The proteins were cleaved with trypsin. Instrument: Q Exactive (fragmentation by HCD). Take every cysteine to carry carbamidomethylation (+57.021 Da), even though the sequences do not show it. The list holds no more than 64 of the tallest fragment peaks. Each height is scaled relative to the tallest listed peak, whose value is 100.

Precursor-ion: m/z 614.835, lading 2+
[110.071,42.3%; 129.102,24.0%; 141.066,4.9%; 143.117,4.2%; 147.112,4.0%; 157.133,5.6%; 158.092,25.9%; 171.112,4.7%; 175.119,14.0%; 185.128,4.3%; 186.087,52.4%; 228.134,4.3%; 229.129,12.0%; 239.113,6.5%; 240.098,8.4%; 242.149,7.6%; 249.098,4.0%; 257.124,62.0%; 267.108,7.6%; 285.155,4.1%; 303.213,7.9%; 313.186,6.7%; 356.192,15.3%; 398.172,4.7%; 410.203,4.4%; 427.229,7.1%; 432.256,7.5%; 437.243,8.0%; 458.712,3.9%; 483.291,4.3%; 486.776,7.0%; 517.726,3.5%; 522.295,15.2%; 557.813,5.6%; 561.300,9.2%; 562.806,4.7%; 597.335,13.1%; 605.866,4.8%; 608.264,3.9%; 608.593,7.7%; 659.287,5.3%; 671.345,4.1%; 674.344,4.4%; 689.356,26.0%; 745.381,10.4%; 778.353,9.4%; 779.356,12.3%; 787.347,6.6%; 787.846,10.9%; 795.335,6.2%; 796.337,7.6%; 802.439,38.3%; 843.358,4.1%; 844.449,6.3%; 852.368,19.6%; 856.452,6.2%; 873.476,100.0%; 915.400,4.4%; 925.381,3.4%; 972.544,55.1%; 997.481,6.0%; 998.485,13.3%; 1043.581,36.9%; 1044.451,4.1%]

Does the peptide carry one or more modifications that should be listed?
Modifications to report: none.

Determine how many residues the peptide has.
The peptide is 11 residues long.

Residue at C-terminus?
K, that is, lysine.

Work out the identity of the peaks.
  129.102 y1-H2O
  143.117 internal AV-CO
  147.112 y1
  157.133 internal AL-CO
  158.092 a2
  171.112 internal AV
  185.128 internal AL
  186.087 b2
  229.129 a3
  239.113 b3-H2O
  240.098 b3-NH3
  242.149 internal LQ
  257.124 b3
  303.213 y2
  313.186 internal ALQ
  356.192 b4
  410.203 b5-NH3
  427.229 b5
  432.256 y3
  437.243 y7 2+
  486.776 y8 2+
  522.295 y9 2+
  557.813 y10 2+
  561.300 y4
  671.345 y5-H2O
  689.356 y5
  802.439 y6
  856.452 y7-NH3
  873.476 y7
  972.544 y8
  1043.581 y9

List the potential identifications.
NAAVALQEERK
Chance of being right: 0.99
Runners-up: none

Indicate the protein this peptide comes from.
Isobutyryl-CoA dehydrogenase, mitochondrial (ACAD8, Q9UKU7), residues 335 to 345.

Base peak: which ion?
For m/z 873.476, the assignment is y7: the last 7 residues (ALQEERK), charge 1+.